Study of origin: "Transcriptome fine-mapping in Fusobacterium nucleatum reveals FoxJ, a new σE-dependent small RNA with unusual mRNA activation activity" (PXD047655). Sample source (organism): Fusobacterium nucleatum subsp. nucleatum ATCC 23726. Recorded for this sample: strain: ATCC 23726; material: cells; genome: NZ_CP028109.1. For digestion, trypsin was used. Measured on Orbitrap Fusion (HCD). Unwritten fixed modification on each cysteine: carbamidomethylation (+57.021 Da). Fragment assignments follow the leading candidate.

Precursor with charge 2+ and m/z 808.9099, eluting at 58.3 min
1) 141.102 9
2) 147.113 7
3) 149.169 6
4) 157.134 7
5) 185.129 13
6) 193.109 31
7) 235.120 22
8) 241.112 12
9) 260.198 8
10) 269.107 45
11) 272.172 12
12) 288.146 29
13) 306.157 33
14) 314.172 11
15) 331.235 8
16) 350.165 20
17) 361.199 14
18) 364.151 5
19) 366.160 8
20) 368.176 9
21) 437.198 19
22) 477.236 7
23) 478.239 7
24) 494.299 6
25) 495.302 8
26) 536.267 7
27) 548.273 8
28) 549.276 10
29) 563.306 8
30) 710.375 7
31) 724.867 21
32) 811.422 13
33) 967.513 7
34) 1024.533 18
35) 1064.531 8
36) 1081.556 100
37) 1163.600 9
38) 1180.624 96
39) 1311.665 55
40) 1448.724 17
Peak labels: 272.172: y2 +PR, 563.306: y5 +GPH, 710.375: y6 +F, 811.422: y7 +T, 967.513: y9 +GV, 1024.533: y10 +G, 1081.556: y11 +G, 1180.624: y12 +V, 1311.665: y13 +M, 1448.724: y14 +H, 724.867: y14++, 306.157: b3 +APH, 437.198: b4 +M, 536.267: b5 +V, 1064.531: y11-NH3, 1163.600: y12-NH3, 288.146: b3-H2O, 141.102: a2, 235.120: PH internal, 241.112: HM-CO internal, 269.107: HM internal, 366.160: PHM internal, 368.176: HMV internal
Top candidate: APHMVGGGVTFGPHPR, 0.99
Precursor error: +0.7 ppm; Backbone bonds with an ion: 10 of 15; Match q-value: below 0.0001; Taxon: Fusobacterium nucleatum; Stretches of unproven order: A1-P2, G8-V9, G12-H14, P15-R16